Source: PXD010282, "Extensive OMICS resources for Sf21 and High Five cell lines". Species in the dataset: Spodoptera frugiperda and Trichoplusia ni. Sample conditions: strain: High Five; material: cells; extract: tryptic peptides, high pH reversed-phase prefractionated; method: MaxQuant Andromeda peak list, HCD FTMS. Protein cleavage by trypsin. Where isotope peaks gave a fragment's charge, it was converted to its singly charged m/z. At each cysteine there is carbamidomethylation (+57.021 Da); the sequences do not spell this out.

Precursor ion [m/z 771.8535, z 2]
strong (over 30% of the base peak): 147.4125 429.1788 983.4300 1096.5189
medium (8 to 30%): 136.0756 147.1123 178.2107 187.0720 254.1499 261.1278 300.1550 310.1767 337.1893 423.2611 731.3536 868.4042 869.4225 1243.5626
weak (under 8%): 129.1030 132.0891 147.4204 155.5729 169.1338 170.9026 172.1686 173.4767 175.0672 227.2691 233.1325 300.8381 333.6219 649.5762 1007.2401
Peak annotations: 147.1123 y1, 310.1767 y2, 423.2611 y3, 868.4042 y7, 983.4300 y8, 1096.5189 y9, 1243.5626 y10, 187.0720 b2, 300.1550 b3, 129.1030 y1-18, 429.1788 b4-18, 233.1325 internal LM(ox)-28, 261.1278 internal LM(ox), 136.0756 Imm-Y
Likeliest peptide: EGLM(ox)LDSNDELYK
Confidence: 99%
Mods: oxidation on M4
Molecular formula: C65H103N15O26S
Calculated monoisotopic mass: 1541.6919 Da
Explained intensity: 69%
Backbone bonds with an ion: 8 of 12
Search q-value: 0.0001
Precursor neutral mass: 1541.692 Da
Residues whose order the peaks leave open: E1-G2, S7-E10